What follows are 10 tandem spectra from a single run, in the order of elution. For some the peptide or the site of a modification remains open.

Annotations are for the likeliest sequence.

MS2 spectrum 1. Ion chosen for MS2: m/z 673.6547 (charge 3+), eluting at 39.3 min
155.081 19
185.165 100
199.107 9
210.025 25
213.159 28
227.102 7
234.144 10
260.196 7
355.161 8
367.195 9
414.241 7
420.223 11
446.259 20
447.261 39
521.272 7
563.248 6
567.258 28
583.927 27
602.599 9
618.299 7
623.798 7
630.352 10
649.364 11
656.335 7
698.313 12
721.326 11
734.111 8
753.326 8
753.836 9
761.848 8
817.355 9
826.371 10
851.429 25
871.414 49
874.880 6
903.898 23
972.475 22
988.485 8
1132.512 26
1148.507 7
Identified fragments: 185.165 (a2); 213.159 (b2); 234.144 (y2); 355.161 (internal PEQ); 420.223 (y3); 521.272 (y4); 602.599 (y15+++); 649.364 (y5); 753.326 (y12-NH3++); 761.848 (y12++); 817.355 (y13-H2O++); 826.371 (y13++); 851.429 (y7); 874.880 (y14++); 988.485 (y8); 1148.507 (y9)
Assignment: LVGPEQVM[Oxidation]C[Carbamidomethyl]HSDKTWSK with an M+1 precursor
Posterior probability: 0.98

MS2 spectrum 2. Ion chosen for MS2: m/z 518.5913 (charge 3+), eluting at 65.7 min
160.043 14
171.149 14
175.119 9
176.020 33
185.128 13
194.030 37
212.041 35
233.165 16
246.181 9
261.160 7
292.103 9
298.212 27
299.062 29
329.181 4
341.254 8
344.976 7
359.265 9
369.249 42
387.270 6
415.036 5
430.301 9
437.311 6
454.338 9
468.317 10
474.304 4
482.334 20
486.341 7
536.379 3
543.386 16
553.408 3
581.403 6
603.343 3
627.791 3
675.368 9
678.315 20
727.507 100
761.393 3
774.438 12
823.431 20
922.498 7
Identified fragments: 171.149 (a2); 175.119 (y1); 387.270 (y3); 486.341 (y4); 627.791 (y11++); 678.315 (y12++); 761.393 (y6)
Assignment: VVTAVEGDC[Carbamidomethyl]DVVLR, carrying a sodium ion in place of a proton (+21.982 Da) at an undetermined site
Posterior probability: 0.40

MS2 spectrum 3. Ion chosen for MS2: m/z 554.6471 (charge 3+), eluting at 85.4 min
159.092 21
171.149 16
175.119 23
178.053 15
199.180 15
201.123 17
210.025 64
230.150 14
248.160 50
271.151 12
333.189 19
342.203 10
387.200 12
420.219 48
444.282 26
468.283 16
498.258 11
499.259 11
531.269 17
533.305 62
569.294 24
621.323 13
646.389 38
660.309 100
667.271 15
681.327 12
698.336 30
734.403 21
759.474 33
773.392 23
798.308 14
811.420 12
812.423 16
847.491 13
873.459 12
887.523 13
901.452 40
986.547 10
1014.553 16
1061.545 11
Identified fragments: 175.119 (y1); 201.123 (internal LS); 271.151 (b2); 333.189 (y3); 387.200 (b6++); 420.219 (y4); 499.259 (b8-NH3++); 531.269 (b4); 533.305 (y5); 646.389 (y6); 660.309 (b5); 734.403 (b13-H2O++); 759.474 (y7); 773.392 (b6); 873.459 (a7); 887.523 (y8); 901.452 (b7)
Assignment: RNPYEIQLLLSGTR with an M+2 precursor
Posterior probability: 0.99

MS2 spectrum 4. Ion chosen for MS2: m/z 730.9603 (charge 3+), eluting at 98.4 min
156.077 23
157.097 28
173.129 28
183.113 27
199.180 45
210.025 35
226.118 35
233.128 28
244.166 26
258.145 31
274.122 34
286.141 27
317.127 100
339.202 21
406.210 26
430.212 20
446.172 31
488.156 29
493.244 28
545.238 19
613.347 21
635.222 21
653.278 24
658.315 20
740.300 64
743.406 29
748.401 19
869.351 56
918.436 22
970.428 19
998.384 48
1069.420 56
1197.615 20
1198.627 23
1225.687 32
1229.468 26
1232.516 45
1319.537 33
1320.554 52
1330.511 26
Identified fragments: 157.097 (b1); 258.145 (y2-NH3); 274.122 (internal C[Carbamidomethyl]L); 286.141 (internal LGD); 317.127 (b2); 406.210 (y3); 430.212 (b3); 446.172 (internal C[Carbamidomethyl]LGD); 493.244 (y4); 653.278 (y5); 740.300 (y6); 869.351 (y7); 998.384 (y8); 1069.420 (y9); 1229.468 (y10); 1330.511 (y11)
Assignment: [Carbamyl]-LC[Carbamidomethyl]LGDVC[Carbamidomethyl]TC[Carbamidomethyl]AEESC[Carbamidomethyl]SMQK
Posterior probability: 0.85

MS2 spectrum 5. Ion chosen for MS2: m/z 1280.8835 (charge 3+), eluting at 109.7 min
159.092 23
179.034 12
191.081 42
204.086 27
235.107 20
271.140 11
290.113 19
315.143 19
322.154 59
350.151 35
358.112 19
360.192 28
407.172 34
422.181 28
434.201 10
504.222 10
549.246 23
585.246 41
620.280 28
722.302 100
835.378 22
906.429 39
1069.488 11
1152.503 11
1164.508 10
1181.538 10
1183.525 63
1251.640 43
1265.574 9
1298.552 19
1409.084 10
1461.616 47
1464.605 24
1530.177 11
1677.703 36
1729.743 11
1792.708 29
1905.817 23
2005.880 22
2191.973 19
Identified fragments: 159.092 (imm. W); 235.107 (internal AY); 271.140 (internal GAAA); 315.143 (internal WGA); 322.154 (a2); 350.151 (b2); 407.172 (b3); 422.181 (y3); 549.246 (b5); 585.246 (y4); 620.280 (b6); 722.302 (y5); 835.378 (y6); 906.429 (y7); 1069.488 (y8); 1164.508 (y18++); 1183.525 (y9); 1265.574 (b12-H2O); 1298.552 (y10); 1409.084 (y23++); 1461.616 (y11); 1464.605 (y24-NH3++); 1677.703 (y13); 1792.708 (y14); 1905.817 (y15)
Assignment: YWGAAAYLQSGN[Deamidated]DDHWVIDTDYDNYAIHYSC[Carbamidomethyl]R
Posterior probability: 0.65
Could also be: YWGAAAYLQSGNDDHWVIDTDYDNYAIHYSC[Carbamidomethyl]R with an M+1 precursor - 0.20

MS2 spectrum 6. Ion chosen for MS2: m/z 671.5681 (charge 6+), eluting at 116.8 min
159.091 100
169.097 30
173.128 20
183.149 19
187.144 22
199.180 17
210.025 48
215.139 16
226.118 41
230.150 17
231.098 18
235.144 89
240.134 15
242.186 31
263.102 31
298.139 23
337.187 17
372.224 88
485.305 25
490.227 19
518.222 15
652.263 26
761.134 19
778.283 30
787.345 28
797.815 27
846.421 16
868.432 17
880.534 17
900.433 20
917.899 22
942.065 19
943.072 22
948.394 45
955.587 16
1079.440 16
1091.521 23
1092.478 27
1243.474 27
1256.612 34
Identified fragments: 159.091 (imm. W); 242.186 (b2); 298.139 (internal PAE); 372.224 (y3); 485.305 (y4); 518.222 (internal PAEGY); 942.065 (y17++)
Assignment: LKPAEGYWTIILTKQGVLKALAARPLDIQLHVLPQK with an M+2 precursor
Posterior probability: 0.60

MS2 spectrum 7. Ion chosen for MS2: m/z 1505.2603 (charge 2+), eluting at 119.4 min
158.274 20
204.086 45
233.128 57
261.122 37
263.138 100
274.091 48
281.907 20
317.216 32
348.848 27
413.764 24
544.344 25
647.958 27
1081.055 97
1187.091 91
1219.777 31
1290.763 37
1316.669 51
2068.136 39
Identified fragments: 233.128 (internal PY-CO); 261.122 (internal PY); 263.138 (b2); 317.216 (y3); 544.344 (y5); 1081.055 (y19++); 1187.091 (y21++); 1290.763 (y11)
Assignment: YVIPYPDGPTDQQN[Deamidated]EPFKVFQNLGLK with an M+1 precursor
Posterior probability: 0.30
Could also be: YVIPYPDGPTDQ[Deamidated]QNEPFKVFQNLGLK with an M+1 precursor - 0.10; YVIPYPDGPTDQQ[Deamidated]NEPFKVFQNLGLK with an M+1 precursor - 0.10; YVIPYPDGPTDQQNEPFKVFQNLGLK with an M+2 precursor - 0.10

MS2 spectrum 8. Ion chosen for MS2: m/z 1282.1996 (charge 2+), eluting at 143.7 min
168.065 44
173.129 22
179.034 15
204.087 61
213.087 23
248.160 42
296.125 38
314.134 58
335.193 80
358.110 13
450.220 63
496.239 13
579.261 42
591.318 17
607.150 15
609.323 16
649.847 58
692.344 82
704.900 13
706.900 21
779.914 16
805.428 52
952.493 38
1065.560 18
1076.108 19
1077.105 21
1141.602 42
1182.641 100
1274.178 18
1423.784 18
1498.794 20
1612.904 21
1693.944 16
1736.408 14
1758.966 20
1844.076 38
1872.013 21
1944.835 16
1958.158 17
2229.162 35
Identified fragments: 173.129 (a2); 213.087 (internal PD); 248.160 (y2); 296.125 (internal PDT-H2O); 314.134 (internal PDT); 335.193 (y3); 450.220 (y4); 496.239 (b5-H2O); 579.261 (y5); 609.323 (b6-H2O); 692.344 (y6); 805.428 (y7); 952.493 (y8); 1076.108 (y18++); 1141.602 (b10); 1498.794 (b13); 1758.966 (b15); 1872.013 (b16); 2229.162 (b19)
Assignment: SLPDTIMLNRPFLLFILEDSTK
Posterior probability: 0.90

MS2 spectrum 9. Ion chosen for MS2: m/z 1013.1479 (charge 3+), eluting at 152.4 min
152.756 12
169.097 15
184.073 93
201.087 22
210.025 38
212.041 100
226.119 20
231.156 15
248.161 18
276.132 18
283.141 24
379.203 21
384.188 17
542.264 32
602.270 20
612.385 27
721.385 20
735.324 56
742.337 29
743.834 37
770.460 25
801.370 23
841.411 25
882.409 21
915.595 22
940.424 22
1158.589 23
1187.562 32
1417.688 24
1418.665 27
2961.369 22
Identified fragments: 248.161 (y2); 379.203 (y3); 542.264 (y4); 742.337 (y6); 743.834 (b14-H2O++); 841.411 (y7); 940.424 (b9); 1187.562 (y10); 1417.688 (y12)
Assignment: QGFKGGDYSYTQATIMVFQAVAEYMTK with an M+3 precursor
Posterior probability: 0.65
Could also be: QGFKGGDYSYTQ[Deamidated]ATIMVFQAVAEYMTK with an M+2 precursor - 0.20

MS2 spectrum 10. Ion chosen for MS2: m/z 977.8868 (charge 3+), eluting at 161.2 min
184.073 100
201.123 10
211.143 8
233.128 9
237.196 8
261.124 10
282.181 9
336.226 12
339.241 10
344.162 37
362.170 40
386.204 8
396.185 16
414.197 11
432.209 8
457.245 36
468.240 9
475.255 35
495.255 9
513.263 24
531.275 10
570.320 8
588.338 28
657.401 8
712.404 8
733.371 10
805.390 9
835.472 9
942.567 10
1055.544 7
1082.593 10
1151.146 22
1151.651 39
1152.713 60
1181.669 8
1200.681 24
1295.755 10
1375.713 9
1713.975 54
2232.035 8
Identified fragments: 201.123 (y2-NH3); 362.170 (internal PYT); 386.204 (internal KAGE); 414.197 (b5-H2O); 432.209 (b5); 475.255 (internal PYTI); 513.263 (b6-H2O); 531.275 (b6); 588.338 (internal PYTII); 1151.146 (y21++); 1151.651 (y21++ M+1); 1200.681 (y22++); 1375.713 (y13); 1713.975 (y16)
Assignment: GSSSLVVPYTIIPLKAGEMLLEVLAMAK with an M+1 precursor
Posterior probability: 0.60

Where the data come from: Organism of origin: Salmo salar. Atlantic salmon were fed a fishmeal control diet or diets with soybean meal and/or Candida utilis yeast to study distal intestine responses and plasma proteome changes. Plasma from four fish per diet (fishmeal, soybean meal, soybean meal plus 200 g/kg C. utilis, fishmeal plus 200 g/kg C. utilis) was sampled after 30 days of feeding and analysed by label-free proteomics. Plasma diluted to 40 µg protein, in-solution trypsin digestion, ZipTip C18 cleanup; nanoLC on 50 cm Acclaim PepMap C18 coupled to Q Exactive, DDA top-10 HCD, label-free MS1 quantification with MaxQuant. Sample conditions: material: blood plasma. Protein digestion was performed with trypsin. Recorded on Q Exactive.